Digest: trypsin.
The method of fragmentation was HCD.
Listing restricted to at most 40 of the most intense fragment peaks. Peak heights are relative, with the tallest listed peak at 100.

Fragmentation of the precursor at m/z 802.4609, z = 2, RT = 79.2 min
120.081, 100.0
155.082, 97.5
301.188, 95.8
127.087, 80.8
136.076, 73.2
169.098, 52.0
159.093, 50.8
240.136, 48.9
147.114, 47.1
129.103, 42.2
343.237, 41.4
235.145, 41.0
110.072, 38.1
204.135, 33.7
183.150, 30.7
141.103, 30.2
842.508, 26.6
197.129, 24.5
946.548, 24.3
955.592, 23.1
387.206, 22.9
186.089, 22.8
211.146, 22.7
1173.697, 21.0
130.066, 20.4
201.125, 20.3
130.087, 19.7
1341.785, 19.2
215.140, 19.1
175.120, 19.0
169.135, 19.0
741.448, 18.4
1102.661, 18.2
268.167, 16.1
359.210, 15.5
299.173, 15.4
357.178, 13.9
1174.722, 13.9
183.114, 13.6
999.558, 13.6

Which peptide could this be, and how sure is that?
YVPAAFLTGLLDPVK - 99%

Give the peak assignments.
147.114 y1; 343.237 y3; 741.448 y7; 842.508 y8; 955.592 y9; 1102.661 y10; 1173.697 y11; 1341.785 y13; 129.103 y1-H2O; 130.087 y1-NH3; 235.145 a2; 240.136 internal-PAA; 268.167 internal-VPA; 387.206 internal-PAAF; 120.081 imm. F; 136.076 imm. Y

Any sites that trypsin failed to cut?
Missed sites: 0.